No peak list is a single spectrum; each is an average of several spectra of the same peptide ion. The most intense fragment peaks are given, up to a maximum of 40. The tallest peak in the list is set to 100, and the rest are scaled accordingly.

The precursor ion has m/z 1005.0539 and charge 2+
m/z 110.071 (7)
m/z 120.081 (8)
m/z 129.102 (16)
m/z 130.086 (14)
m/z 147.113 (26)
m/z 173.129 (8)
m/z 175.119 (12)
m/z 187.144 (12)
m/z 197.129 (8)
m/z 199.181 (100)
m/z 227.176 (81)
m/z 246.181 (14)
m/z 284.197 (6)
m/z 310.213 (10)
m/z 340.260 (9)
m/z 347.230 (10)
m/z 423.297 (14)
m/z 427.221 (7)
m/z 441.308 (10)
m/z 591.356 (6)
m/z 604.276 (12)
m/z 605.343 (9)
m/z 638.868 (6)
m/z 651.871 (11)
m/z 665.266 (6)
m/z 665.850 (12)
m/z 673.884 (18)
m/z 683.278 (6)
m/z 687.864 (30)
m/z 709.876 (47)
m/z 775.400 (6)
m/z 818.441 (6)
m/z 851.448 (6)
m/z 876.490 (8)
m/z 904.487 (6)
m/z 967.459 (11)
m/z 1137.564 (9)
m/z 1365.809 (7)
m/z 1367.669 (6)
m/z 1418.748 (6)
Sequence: LIITITEGIPTLDMLTVK, carrying a potassium ion in place of a proton (+37.956 Da) at an undetermined site - very likely
From protein: Succinate--CoA ligase [ADP-forming] subunit alpha (sucD, P0AGE9)
Taxon: Escherichia coli
Matched peaks: 147.113 = y1 | 246.181 = y2 | 347.230 = y3 | 591.356 = y5 | 227.176 = b2 | 340.260 = b3 | 441.308 = b4 | 1418.748 = b13 | 129.102 = y1-H2O | 130.086 = y1-NH3 | 423.297 = b4-H2O | 199.181 = a2

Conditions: Source organism: Escherichia coli. Fragmented by HCD.